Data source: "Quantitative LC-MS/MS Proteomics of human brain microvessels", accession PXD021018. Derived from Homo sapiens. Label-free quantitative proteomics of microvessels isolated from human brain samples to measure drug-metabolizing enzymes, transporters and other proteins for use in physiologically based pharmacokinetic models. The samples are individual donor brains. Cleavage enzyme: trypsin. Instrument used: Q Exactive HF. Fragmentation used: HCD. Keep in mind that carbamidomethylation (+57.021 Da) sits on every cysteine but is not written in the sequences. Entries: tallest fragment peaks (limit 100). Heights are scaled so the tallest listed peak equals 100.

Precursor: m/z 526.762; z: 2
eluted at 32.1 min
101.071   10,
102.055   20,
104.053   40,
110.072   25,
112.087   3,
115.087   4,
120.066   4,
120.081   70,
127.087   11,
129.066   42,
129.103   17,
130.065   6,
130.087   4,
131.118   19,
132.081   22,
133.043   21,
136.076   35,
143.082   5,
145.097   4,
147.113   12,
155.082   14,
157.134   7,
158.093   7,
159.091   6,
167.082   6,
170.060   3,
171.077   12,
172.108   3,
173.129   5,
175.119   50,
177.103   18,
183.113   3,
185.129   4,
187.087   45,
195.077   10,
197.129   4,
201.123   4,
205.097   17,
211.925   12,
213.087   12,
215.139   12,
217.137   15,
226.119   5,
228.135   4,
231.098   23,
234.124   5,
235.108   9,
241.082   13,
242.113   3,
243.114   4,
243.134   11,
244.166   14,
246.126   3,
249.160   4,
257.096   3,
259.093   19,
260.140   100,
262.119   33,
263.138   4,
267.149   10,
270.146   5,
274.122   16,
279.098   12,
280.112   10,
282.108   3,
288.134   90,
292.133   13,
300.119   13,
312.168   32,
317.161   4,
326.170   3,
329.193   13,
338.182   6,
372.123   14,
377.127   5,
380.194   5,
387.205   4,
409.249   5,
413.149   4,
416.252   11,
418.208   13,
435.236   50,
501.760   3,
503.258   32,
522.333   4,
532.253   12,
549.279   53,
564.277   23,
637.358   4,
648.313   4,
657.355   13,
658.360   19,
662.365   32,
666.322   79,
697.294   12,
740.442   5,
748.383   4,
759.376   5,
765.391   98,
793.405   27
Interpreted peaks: 175.119: y1 | 329.193: y3 | 503.258: y5 | 666.322: y6 | 765.391: y7 | 288.134: b2 | 387.205: b3 | 158.093: y1-NH3 | 312.168: y3-NH3 | 648.313: y6-H2O | 532.253: b4-H2O | 260.140: a2 | 242.113: int SPG | 112.087: imm. R-NH3 | 136.076: imm. Y | 159.091: imm. W
Peptide: TWVYSSPGR (firm, 98%)
Modifications: none | Molecular formula: C48H69N13O14 | Calculated monoisotopic mass: 1051.5087 Da | Explained intensity: 34% | Taxon: Homo sapiens | Precursor neutral mass: 1051.509 Da | Stretches of unproven order: T1-W2, P7-G8